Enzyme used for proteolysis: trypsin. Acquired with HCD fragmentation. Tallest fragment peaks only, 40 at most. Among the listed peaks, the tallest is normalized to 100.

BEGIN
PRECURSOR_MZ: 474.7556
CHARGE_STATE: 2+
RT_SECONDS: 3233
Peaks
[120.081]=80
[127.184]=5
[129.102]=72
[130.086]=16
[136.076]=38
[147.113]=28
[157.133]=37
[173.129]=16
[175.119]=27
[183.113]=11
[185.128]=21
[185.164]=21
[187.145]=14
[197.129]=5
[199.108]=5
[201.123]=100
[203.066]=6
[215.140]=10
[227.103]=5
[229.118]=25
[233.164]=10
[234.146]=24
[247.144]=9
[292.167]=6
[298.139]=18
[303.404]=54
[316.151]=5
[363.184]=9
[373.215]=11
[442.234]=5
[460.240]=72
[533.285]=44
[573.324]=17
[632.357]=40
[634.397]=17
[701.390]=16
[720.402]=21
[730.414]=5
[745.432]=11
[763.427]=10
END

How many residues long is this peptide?
Number of residues: 8.

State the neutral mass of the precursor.
The neutral mass is 947.497 Da, from (m/z − 1.00728) × 2.

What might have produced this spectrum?
DLFIPESK (prob. 0.99)

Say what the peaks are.
201.123,a2+
120.081,immonium F
129.102,y1-H2O+
460.240,y4+
147.113,y1+
229.118,b2+
234.146,y2+
573.324,y5+
130.086,y1-NH3+
363.184,y3+
199.108,PE-CO internal
227.103,PE internal
442.234,y4-H2O+

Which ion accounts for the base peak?
The ion a2+ gives the peak at m/z 201.123; it corresponds to the first 2 residues (DL), charge 1+, minus CO.

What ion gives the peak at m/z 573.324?
The ion y5+ accounts for m/z 573.324: the last 5 residues (IPESK), charge 1+.

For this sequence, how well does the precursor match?
Theoretical m/z 474.7555; mass error +0.3 ppm.